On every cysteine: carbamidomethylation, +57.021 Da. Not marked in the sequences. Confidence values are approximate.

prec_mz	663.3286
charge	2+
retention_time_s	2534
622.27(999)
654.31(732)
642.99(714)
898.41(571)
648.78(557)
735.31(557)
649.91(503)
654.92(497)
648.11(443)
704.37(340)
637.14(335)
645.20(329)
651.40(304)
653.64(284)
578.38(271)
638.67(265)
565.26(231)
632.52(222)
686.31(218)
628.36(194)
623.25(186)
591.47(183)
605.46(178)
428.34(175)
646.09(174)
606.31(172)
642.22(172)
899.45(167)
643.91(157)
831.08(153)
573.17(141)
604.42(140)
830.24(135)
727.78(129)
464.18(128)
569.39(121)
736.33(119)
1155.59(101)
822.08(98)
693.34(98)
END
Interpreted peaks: [(464.18, "y(3)"), (565.26, "y(4)"), (622.27, "y(5)"), (735.31, "y(6)"), (898.41, "y(7)"), (1155.59, "y(10)"), (578.38, "y(10)(2+)"), (428.34, "b(5)"), (591.47, "b(6)"), (704.37, "b(7)"), (569.39, "y(10)-H2O(2+)"), (686.31, "b(7)-H2O"), (654.31, "precursor-H2O(2+)"), (623.25, "y(5) M+1"), (736.33, "y(6) M+1"), (899.45, "y(7) M+1")]
Best hit: VASGLYLGTCER
How sure: 99%
Modified residues: only the fixed ones
Formula: C56H92N16O19S
Monoisotopic mass: 1324.6445 Da
Error: -1.4 ppm
Intensity explained: 44%
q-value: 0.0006
Protein match: Heparan sulfate proteoglycan 2 (Hspg2, F1LTJ5)
Protein positions: 1163-1174
Measured neutral mass: 1324.643 Da
Order taken from the database: V1-A2, S3-L5, C10-R12

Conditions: The sample was sourced from Rattus norvegicus. Recorded for this sample: strain: A10 (ATCC CRL-1476); material: aortic vascular smooth muscle cells; medium: high glucose DMEM with 10% fetal bovine serum; treatment: rabbit serum control pull-down; extract: immunoprecipitate eluate. Digested with trypsin. Mass spectrometer: LTQ Orbitrap Elite. Fragmentation method: CID. MS2 resolution: low (0.5 m/z tolerance).